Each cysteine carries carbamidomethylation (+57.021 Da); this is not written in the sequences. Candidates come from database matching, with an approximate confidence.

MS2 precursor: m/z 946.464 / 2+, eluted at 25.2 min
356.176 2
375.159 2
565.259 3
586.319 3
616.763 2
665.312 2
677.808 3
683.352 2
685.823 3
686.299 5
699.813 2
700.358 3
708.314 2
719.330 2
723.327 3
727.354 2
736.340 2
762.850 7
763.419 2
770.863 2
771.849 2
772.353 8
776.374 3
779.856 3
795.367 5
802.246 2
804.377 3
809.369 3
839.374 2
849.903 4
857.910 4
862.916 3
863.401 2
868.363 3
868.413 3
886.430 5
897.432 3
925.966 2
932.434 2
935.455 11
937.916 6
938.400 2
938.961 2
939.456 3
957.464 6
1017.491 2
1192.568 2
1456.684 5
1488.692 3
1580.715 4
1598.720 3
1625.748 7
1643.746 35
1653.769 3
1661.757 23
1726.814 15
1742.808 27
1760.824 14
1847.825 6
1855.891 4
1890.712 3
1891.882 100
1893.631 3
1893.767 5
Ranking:
1. EVASKANDAAGDGTTTATVL - 90%
Modified residues: none
Elemental formula: C77H130N22O33
Calculated mass: 1890.9171 Da
Species: Escherichia coli
Neutral mass: 1890.913 Da
Order not fixed by the main ion series: E1-A6, D8-A9, G11-D12, G13-T18
Fragment matches:
mz,ion
565.259,b12^2
586.319,b6
686.299,b15-NH3^2
700.358,b7
736.340,b16-H2O^2
763.419,y8
771.849,b17-H2O^2
772.353,b17-NH3^2
868.413,b9-H2O
886.430,b9
939.456,b10-H2O
957.464,b10
1192.568,y13
1643.746,b18-H2O
1661.757,b18
1742.808,b19-H2O
1760.824,b19

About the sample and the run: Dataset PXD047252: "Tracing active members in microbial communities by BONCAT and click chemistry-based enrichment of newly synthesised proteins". Species in the dataset: Saccharomyces cerevisiae and Escherichia coli str. K-12 substr. W3110. The sample: extract: newly synthesised protein eluate (amino acid-blocked streptavidin beads). For digestion, trypsin was used. MS instrument: Bruker Daltonics timsTOF series.